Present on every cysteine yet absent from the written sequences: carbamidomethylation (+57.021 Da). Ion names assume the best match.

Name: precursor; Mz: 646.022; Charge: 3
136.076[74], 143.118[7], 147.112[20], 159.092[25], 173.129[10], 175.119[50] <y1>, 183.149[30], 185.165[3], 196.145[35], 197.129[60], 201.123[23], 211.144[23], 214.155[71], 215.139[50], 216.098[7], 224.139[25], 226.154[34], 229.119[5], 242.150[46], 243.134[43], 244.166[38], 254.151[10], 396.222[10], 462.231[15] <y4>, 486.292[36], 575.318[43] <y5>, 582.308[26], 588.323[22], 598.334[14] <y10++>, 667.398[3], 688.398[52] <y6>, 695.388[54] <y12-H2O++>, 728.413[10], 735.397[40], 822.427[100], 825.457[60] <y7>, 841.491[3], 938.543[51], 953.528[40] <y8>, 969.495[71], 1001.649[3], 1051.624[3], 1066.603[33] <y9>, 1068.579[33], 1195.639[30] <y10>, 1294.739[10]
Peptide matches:
* ASQLEIVELQHLLEASR (confidence 0.98)
Elemental formula: C84H142N24O28
Calculated mass: 1935.0425 Da
Matched intensity: 27%
Bond coverage: 8 of 16
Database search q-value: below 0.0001
Measured neutral mass: 1935.044 Da
Stretches of unproven order: A1-V7, E14-S16

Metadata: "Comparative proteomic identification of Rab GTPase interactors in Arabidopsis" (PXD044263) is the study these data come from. The analysed material came from Arabidopsis thaliana. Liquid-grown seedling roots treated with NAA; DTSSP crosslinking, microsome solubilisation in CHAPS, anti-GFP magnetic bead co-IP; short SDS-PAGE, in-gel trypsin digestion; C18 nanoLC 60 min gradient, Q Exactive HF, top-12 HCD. Recorded for this sample: strain: Col-0; material: roots; treatment: naphthyl acetic acid; dose: 5 µM; time: 3 days after treatment (17 days growth); medium: 0.3x Murashige and Skoog, 1% sucrose, liquid; extract: anti-GFP co-immunoprecipitation of crosslinked microsomes. The proteins were cleaved with trypsin.